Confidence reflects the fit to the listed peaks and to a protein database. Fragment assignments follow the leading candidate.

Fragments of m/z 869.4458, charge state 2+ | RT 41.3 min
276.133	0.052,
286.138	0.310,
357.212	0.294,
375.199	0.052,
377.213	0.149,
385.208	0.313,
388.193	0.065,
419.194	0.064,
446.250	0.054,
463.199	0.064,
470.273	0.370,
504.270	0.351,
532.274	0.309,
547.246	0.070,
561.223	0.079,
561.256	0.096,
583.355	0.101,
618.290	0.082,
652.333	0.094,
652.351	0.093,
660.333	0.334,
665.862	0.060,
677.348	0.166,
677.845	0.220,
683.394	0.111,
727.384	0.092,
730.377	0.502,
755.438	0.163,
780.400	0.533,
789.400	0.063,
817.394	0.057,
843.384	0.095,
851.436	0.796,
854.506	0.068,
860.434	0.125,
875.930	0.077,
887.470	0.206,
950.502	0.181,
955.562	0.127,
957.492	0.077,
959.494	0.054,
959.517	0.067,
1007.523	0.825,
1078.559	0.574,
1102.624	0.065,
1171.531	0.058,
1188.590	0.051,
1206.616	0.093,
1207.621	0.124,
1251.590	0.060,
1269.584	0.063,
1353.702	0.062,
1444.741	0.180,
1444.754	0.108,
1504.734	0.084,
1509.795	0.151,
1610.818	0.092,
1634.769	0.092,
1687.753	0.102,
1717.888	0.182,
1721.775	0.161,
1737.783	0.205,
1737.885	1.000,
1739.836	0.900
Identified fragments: 377.213 is y3 +TTR, 652.333 is y5 +FQ, 780.400 is y7 +GA, 851.436 is y8 +A, 950.502 is y9 +V, 1007.523 is y10 +G, 504.270 is y10 2+, 1078.559 is y11 +A, 1206.616 is y12 +Q, 1353.702 is y13 +F, 677.348 is y13 2+, 1509.795 is y15 +GV, 286.138 is b3 +DIG, 385.208 is b4 +V, 532.274 is b5 +F, 660.333 is b6 +Q, 887.470 is b9 +AGV, 357.212 is a4, 860.434 is precursor-H2O 2+, 1737.885 is precursor, 276.133 is FQ internal, 375.199 is VFQ internal, 677.845 is y13 2+ isotope, 1207.621 is y12 isotope
Best candidate: DIGVFQAGVAGAFQTTR (confidence 0.50); DLGVFQAGVAGAFQTTR (confidence 0.50)
The sequence fits with Ile and with Leu.
Neutral mass: 1736.877 Da
Looks chimeric with: MYGGPMFTVATLPPTR, charge 2, m/z 869.94; its peaks: 470.273 is y4, 583.355 is y5, 755.438 is y7, 854.506 is y8, 1102.624 is y10, 1444.754 is y14

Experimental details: Sample from Caulobacter vibrioides NA1000. The protein sample was treated with trypsin for digestion. Data were collected on timsTOF Pro.